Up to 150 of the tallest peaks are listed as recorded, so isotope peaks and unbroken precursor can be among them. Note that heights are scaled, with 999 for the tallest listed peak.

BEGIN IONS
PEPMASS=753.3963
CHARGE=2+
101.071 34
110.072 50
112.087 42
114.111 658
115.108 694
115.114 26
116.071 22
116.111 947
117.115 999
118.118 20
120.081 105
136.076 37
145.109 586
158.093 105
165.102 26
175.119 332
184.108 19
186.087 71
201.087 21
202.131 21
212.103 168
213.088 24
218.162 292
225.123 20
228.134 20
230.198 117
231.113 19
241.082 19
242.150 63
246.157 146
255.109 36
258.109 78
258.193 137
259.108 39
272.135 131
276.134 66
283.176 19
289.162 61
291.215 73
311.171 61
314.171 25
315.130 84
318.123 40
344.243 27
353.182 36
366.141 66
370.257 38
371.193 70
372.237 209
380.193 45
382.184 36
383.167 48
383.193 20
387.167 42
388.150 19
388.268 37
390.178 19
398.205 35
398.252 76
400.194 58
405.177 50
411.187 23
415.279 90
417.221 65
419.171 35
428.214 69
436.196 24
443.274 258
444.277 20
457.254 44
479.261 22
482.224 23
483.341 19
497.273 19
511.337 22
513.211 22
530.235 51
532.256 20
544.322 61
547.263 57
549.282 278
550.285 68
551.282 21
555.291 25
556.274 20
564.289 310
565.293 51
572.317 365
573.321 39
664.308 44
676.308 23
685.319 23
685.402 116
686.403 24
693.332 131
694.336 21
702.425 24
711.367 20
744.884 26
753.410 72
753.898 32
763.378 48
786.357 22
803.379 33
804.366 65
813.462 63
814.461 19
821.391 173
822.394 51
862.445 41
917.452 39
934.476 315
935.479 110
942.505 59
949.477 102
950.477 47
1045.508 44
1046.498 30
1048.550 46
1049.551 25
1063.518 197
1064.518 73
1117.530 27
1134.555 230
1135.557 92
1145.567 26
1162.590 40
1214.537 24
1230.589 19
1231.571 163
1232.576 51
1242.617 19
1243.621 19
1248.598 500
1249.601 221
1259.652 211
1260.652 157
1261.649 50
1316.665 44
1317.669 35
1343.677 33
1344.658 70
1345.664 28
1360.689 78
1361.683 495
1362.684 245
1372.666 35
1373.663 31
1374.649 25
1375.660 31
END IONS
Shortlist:
1) (itraq4)-INAELQEFQNR (prob. 99%)
Formula: C62[13C]3H104N19[15N]O21
Calculated mass: 1504.7756 Da
Mass error: +1.6 ppm
Share of listed intensity explained: 69%
Backbone bonds with an ion: 10 of 10
Measured neutral mass: 1504.778 Da
Residues the ladder does not order: none
Fragment matches: 175.119 = y1, 289.162 = y2, 417.221 = y3, 564.289 = y4, 693.332 = y5, 821.391 = y6, 934.476 = y7, 1063.518 = y8, 1134.555 = y9, 1248.598 = y10, 258.193 = b1, 372.237 = b2, 443.274 = b3, 572.317 = b4, 685.402 = b5, 813.462 = b6, 942.505 = b7, 158.093 = y1-17, 272.135 = y2-17, 400.194 = y3-17, 547.263 = y4-17, 676.308 = y5-17, 803.379 = y6-18, 804.366 = y6-17, 917.452 = y7-17, 1045.508 = y8-18, 1046.498 = y8-17, 1117.530 = y9-17, 1230.589 = y10-18, 1231.571 = y10-17, 555.291 = b4-17, 230.198 = a1, 344.243 = a2, 415.279 = a3, 544.322 = a4, 744.884 = parent-17^2, 186.087 = internal NA, 201.087 = internal AE, 242.150 = internal LQ, 258.109 = internal QE, 276.134 = internal FQ, 314.171 = internal AEL, 315.130 = internal NAE, 353.182 = internal ELQ-18, 371.193 = internal ELQ, 387.167 = internal QEF-18, 390.178 = internal FQN, 405.177 = internal QEF, 428.214 = internal NAEL, 101.071 = imm(Q), 112.087 = imm(R-17), 120.081 = imm(F), 145.109 = whole tag, 114.111 = tag reporter, 115.108 = tag reporter, 115.114 = tag reporter, 116.111 = tag reporter, 117.115 = tag reporter, 118.118 = tag reporter 13C, 444.277 = b3 13C, 565.293 = y4 13C, 573.321 = b4 13C, 686.403 = b5 13C, 694.336 = y5 13C, 814.461 = b6 13C, 822.394 = y6 13C, 935.479 = y7 13C, 1064.518 = y8 13C, 1135.557 = y9 13C, 1232.576 = y10-17 13C, 1249.601 = y10 13C

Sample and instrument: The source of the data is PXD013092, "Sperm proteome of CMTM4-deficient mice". Organism: Mus musculus. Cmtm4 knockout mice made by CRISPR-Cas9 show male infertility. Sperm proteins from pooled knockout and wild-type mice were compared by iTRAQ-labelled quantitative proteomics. Conditions of this sample: material: sperm; itraq mix: Cmtm4 knockout and wild type. Enzyme used for proteolysis: trypsin. Spectra from Q Exactive.